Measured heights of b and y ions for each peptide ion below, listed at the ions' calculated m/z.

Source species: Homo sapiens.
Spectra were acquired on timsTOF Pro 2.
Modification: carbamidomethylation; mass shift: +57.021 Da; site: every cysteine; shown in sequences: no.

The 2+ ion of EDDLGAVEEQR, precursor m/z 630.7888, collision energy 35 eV
* 360.104;42 "b3"
* 432.220;15 "y3"
* 473.188;62 "b4"
* 561.263;38 "y4"
* 601.246;31 "b6"
* 660.331;100 "y5"
* 731.368;29 "y6"
* 788.390;57 "y7"
* 901.474;31 "y8"
* 1016.501;85 "y9"
* 1131.528;21 "y10"

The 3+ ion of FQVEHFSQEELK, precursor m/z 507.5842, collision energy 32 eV
* 260.197;53 "y2"
* 509.254;100 "y8^2"
* 518.282;72 "y4"
* 641.304;30 "b5"
* 733.373;50 "y6"
* 880.441;17 "y7"
* 1017.500;51 "y8"

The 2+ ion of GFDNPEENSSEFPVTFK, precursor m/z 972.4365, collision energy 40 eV
* 320.124;39 "b3"
* 395.229;100 "y3"
* 434.167;43 "b4"
* 494.297;18 "y4"
* 531.220;30 "b5"
* 591.350;50 "y5"
* 660.262;32 "b6"
* 738.419;60 "y6"
* 789.305;23 "b7"
* 867.461;14 "y7"
* 903.348;51 "b8"
* 954.493;34 "y8"
* 1041.525;34 "y9"
* 1155.568;16 "y10"
* 1284.611;28 "y11"
* 1353.523;39 "b12"
* 1413.653;33 "y12"
* 1549.644;28 "b14"

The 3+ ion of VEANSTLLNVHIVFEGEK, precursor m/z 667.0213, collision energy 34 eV
* 229.118;39 "b2"
* 333.177;46 "y3"
* 411.224;55 "y7^2"
* 414.198;43 "b4"
* 462.219;55 "y4"
* 479.753;75 "y8^2"
* 529.287;55 "y9^2"
* 586.309;71 "y10^2"
* 609.288;42 "y5"
* 642.851;68 "y11^2"
* 699.393;75 "y12^2"
* 708.356;59 "y6"
* 715.362;44 "b7"
* 749.917;89 "y13^2"
* 793.433;100 "y14^2"
* 821.440;63 "y7"
* 850.454;73 "y15^2"
* 885.973;54 "y16^2"
* 942.489;50 "b9"
* 950.494;63 "y17^2"
* 958.499;65 "y8"
* 1057.568;63 "y9"
* 1171.611;34 "y10"
* 1284.695;20 "y11"
* 1397.779;22 "y12"

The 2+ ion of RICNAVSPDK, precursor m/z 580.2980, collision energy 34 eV
* 359.193;59 "y3"
* 430.223;61 "b3"
* 446.225;61 "y4"
* 544.266;80 "b4"
* 615.303;21 "b5"
* 714.372;56 "b6"
* 801.404;100 "b7"

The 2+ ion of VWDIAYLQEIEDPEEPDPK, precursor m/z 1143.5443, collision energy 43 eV
* 401.182;71 "b3"
* 456.245;63 "y4"
* 514.266;55 "b4"
* 585.288;48 "y5"
* 585.303;67 "b5"
* 748.366;100 "b6"
* 811.383;34 "y7"
* 861.451;53 "b7"
* 926.410;40 "y8"
* 989.509;50 "b8"
* 1055.453;29 "y9"
* 1118.552;34 "b9"
* 1168.537;25 "y10"
* 1231.636;35 "b10"
* 1297.579;48 "y11"
* 1360.678;49 "b11"
* 1425.638;25 "y12"
* 1475.705;12 "b12"
* 1538.722;15 "y13"

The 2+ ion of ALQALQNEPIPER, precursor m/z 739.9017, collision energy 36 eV
* 313.187;69 "b3"
* 384.224;100 "b4"
* 401.214;71 "y3"
* 497.308;55 "b5"
* 514.298;43 "y4"
* 611.351;71 "y5"
* 625.367;48 "b6"
* 740.394;46 "y6"
* 854.437;68 "y7"
* 982.495;42 "y8"
* 1095.579;62 "y9"
* 1166.616;63 "y10"
* 1294.675;68 "y11"